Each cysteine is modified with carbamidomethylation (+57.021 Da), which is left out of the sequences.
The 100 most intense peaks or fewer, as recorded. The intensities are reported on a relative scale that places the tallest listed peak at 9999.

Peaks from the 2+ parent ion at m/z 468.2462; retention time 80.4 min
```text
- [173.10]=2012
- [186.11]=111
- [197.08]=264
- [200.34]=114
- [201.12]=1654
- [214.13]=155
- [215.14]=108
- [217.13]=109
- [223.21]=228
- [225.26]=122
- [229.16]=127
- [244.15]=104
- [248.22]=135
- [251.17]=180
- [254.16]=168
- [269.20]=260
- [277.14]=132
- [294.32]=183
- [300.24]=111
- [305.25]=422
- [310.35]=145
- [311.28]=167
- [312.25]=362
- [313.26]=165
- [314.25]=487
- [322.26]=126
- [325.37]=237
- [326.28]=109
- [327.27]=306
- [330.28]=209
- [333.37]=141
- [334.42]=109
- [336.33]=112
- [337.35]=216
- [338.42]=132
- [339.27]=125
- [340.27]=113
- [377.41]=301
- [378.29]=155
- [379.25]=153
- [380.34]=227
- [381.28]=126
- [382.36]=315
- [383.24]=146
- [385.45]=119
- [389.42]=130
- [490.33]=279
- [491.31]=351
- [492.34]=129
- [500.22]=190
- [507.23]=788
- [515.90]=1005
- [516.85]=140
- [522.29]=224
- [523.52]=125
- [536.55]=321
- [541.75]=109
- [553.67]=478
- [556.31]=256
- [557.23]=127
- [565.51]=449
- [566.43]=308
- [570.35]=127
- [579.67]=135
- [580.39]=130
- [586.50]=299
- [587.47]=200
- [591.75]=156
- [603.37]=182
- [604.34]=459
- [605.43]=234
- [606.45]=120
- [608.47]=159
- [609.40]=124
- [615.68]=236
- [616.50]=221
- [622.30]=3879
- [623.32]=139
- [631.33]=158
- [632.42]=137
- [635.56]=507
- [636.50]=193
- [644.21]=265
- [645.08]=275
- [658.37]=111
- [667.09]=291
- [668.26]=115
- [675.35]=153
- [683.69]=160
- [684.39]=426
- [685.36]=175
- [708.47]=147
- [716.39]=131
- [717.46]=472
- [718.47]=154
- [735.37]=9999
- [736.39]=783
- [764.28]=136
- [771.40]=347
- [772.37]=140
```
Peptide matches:
1) SLIDAMGTK	very strong, 99%
Matched intensity: 57%
Backbone bonds with an ion: 4 of 8
Residues whose order the peaks leave open: S1-L2, A5-M6, G7-K9
Fragment ions: 305.25 y(3) | 507.23 y(5) | 622.30 y(6) | 735.37 y(7) | 201.12 b(2) | 314.25 b(3) | 490.33 y(5)-17 | 604.34 y(6)-18 | 717.46 y(7)-18 | 771.40 b(8)-18 | 173.10 a(2) | 605.43 y(6)-18 13C | 623.32 y(6) 13C | 718.47 y(7)-18 13C | 736.39 y(7) 13C | 772.37 b(8)-18 13C

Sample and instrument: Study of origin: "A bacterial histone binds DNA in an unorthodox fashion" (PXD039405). Conditions of this sample: organism: Bdellovibrio bacteriovorus; material: cells; extract: sucrose gradient top fraction (soluble cytosolic proteins); method: LTQ Orbitrap Velos, CID, 120 min stepped gradient. Enzyme: trypsin. The spectra were recorded with CID fragmentation. Expect fragment mass errors of up to 0.5 m/z.